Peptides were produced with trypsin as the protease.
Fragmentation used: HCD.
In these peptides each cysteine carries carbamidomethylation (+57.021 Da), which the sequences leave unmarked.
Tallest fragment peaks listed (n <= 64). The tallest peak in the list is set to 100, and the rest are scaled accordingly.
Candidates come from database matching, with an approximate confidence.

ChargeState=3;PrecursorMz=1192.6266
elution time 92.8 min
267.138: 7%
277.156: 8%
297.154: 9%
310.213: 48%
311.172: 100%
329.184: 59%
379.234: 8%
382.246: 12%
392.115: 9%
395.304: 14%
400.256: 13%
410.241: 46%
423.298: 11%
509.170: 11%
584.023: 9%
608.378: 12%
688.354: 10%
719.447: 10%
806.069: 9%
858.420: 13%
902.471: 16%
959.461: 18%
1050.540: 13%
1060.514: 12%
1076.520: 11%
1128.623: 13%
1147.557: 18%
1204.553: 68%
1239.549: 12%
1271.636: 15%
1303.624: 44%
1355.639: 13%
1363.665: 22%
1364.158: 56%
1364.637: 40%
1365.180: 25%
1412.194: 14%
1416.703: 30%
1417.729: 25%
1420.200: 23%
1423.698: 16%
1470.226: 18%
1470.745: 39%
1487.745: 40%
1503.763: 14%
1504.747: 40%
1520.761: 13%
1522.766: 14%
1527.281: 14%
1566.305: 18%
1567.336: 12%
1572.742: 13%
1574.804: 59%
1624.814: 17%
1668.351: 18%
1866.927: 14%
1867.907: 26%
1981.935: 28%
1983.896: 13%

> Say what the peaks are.
310.213 = internal-VPL | 311.172 = b3-18 | 329.184 = b3 | 410.241 = b4-18 | 423.298 = internal-PLVI | 608.378 = internal-PLVIGQ | 719.447 = b7-18 | 858.420 = y7 | 959.461 = y8 | 1060.514 = y9 | 1076.520 = y20(2+) | 1128.623 = b21-17(2+) | 1147.557 = y10 | 1204.553 = y11 | 1303.624 = y12 | 1363.665 = y25(2+) | 1364.158 = y25(2+) isotope | 1416.703 = y13 | 1420.200 = y26(2+) | 1470.745 = y14-17 | 1487.745 = y14 | 1566.305 = y29-17(2+) | 1574.804 = y29(2+) | 1624.814 = y15 | 1866.927 = y17 | 1981.935 = y18

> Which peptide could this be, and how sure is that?
* IQSVPLVIGQFLEAVDQNHAIVGSTTGSNYYVR (prob. 0.99)